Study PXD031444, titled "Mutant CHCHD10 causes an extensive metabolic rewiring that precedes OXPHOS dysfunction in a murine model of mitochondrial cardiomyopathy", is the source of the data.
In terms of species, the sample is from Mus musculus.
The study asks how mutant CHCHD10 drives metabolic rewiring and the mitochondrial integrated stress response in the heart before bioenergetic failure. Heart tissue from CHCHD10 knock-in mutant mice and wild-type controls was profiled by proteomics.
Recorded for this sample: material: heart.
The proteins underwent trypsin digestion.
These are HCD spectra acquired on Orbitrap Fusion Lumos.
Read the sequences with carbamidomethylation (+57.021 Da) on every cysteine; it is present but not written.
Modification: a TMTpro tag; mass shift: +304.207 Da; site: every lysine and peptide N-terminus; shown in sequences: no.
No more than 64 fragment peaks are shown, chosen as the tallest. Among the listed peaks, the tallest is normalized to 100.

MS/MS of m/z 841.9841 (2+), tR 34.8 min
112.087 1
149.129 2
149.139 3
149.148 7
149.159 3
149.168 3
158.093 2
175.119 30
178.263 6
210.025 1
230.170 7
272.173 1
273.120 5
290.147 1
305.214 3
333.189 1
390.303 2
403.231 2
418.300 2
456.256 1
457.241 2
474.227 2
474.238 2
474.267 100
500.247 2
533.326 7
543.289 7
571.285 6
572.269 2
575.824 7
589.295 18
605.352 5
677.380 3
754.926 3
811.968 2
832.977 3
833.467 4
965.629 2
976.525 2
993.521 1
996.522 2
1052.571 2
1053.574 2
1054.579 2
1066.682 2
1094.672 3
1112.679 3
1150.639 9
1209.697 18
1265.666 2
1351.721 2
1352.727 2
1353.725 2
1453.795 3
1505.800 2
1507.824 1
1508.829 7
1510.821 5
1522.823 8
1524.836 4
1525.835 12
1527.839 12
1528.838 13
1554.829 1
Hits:
  LDKEN[Deamidated]AIDR (prob. 50%)
  LDKEN[Deamidated]ALDR (prob. 50%)
Ion assignments for the first candidate: y(1) = 175.119, y(2) = 290.147, y(3) = 403.231, y(4) = 474.267, y(5) = 589.295, y(7) = 1150.639, y(7)^2 = 575.824, y(8) = 1265.666, b(1) = 418.300, b(2) = 533.326, b(3) = 965.629, b(4) = 1094.672, b(5) = 1209.697, b(5)^2 = 605.352, b(8)^2 = 754.926, y(1)-NH3 = 158.093, y(2)-NH3 = 273.120, y(4)-H2O = 456.256, y(4)-NH3 = 457.241, y(5)-H2O = 571.285, y(5)-NH3 = 572.269, a(1) = 390.303, a(4) = 1066.682, p-H2O^2 = 832.977, p-NH3^2 = 833.467, internal-DKE = 677.380, imm. R-NH3 = 112.087, cleaved tag = 305.214